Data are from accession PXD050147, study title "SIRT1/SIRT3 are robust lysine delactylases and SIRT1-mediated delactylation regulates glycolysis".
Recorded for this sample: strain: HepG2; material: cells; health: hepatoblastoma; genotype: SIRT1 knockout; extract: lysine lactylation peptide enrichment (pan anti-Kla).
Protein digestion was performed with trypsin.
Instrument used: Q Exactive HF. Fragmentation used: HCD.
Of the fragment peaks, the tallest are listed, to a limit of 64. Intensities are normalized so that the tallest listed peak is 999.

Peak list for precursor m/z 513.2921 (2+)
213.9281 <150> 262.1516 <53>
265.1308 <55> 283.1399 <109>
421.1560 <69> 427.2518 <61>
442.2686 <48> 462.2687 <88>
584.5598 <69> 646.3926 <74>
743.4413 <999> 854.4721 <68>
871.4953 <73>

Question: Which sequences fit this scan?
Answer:
1. GPQPALK(+72.02)SR, probable, 90%

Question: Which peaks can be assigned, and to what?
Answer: y2 = 262.1516; b3-H2O = 265.1308; b3 = 283.1399; y7-H2O++ = 427.2518; y3 = 462.2687; y5 = 646.3926; y6 = 743.4413; y7-NH3 = 854.4721; y7 = 871.4953